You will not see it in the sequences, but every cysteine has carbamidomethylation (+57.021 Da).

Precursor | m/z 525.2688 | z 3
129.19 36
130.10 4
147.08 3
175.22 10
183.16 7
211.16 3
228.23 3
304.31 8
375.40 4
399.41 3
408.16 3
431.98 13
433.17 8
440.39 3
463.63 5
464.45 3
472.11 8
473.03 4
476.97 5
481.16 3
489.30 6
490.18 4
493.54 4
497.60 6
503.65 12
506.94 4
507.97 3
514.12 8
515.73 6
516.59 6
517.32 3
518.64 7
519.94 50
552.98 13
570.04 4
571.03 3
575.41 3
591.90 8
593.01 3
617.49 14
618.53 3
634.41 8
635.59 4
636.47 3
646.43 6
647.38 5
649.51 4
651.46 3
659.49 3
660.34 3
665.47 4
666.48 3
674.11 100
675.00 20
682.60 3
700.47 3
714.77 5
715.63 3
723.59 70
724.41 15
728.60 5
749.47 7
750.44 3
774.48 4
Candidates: {"KVLENRGQTDEER": 0.99}
Molecular formula: C63H108N22O25; Calculated mass: 1572.7856 Da; Precursor error: -0.7 ppm; Backbone bonds with an ion: 6 of 12; Organism: Exaiptasia diaphana
Peaks accounted for: 175.22 y1+, 228.23 b2+, 304.31 y2+, 552.98 y9++, 617.49 y10++, 674.11 y11++, 723.59 y12++

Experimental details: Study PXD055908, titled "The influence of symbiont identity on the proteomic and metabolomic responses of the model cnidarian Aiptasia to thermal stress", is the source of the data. Sample source (organism): Exaiptasia diaphana. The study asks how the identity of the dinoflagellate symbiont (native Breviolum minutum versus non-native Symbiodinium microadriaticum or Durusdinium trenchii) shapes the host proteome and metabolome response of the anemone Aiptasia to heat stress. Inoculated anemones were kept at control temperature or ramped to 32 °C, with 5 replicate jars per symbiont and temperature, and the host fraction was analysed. Sample details: material: host tissue fraction (symbionts removed). Cleaved with trypsin. Fragmentation by HCD; spectra measured on Orbitrap Fusion Lumos. Fragments were measured at unit resolution, so match them within 0.5 m/z.